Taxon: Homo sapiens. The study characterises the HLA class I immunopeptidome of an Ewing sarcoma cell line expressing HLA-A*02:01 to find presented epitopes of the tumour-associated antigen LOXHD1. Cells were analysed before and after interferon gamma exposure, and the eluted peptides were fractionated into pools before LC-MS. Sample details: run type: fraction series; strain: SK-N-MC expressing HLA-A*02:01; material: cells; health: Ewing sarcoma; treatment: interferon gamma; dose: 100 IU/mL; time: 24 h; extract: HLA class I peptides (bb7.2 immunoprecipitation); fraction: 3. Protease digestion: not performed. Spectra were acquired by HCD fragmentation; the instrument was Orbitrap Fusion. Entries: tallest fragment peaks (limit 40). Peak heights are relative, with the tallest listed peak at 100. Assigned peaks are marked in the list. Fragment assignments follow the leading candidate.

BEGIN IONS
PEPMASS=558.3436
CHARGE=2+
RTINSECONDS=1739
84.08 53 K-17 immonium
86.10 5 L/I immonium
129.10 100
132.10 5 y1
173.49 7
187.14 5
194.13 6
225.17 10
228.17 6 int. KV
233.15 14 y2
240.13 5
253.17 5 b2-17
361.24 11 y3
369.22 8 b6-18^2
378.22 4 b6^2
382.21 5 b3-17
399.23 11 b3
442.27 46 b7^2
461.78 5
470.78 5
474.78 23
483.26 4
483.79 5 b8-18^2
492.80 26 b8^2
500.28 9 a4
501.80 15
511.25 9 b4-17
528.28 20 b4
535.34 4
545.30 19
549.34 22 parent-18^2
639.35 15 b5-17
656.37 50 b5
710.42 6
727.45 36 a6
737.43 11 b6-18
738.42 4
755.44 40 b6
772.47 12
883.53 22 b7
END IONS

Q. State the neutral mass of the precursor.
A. 1114.673 Da = 2 × (m/z − 1.00728).

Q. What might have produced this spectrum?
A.
- RLEEKVKTL	0.99